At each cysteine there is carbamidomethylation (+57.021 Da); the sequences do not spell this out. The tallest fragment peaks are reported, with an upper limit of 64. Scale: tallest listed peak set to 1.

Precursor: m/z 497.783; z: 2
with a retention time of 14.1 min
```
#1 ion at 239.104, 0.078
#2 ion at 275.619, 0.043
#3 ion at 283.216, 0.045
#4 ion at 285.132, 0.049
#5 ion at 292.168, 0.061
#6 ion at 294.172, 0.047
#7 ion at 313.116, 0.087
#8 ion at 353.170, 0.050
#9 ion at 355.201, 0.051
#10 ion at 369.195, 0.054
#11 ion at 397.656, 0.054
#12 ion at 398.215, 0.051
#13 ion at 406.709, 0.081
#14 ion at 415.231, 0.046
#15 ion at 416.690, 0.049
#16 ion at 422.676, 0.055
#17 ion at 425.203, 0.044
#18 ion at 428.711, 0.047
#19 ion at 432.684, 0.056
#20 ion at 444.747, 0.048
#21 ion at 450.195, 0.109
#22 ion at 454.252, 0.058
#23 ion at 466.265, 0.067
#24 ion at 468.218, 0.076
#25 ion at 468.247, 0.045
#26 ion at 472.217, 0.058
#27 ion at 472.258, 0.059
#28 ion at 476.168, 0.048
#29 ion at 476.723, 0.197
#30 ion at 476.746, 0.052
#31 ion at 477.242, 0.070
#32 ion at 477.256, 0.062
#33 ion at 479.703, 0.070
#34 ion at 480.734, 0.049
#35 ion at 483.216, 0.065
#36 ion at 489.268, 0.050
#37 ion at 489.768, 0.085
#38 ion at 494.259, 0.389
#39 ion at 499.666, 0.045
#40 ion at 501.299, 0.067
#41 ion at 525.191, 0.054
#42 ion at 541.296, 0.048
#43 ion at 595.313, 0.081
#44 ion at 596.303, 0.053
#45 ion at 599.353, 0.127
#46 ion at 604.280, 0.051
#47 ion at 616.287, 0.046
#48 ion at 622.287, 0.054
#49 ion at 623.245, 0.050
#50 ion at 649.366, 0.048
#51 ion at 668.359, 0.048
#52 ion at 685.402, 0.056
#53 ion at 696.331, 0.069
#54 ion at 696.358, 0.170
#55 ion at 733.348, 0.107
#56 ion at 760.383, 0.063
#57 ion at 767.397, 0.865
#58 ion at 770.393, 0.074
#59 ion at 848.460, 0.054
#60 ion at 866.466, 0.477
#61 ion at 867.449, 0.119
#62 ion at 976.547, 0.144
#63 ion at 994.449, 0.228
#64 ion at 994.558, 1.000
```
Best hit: KVATTPSYK [almost certain]
Modified residues: none; Chemical formula: C45H75N11O14; Theoretical neutral mass: 993.5495 Da; Explained intensity: 48%; From protein: GTPase Der (der, A0A0H3CA55); Position in protein: 545-553; Observed mass: 993.551 Da; Residues whose order the peaks leave open: P6-Y8
Fragment annotation: y2-18 at 292.168, y4-17 at 477.242, precursor-17(2+) at 489.268, y4 at 494.259, b5 at 501.299, y5 at 595.313, b7-17 at 668.359, y6 at 696.358, y7 at 767.397, b8 at 848.460, y8 at 866.466, precursor at 994.558

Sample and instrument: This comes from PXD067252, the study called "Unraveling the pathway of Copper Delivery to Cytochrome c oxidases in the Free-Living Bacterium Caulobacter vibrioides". Species of origin: Caulobacter vibrioides NA1000. Sample conditions: strain: NA1000; material: whole cells. Peptides were generated by digestion with trypsin. Instrument = timsTOF Pro.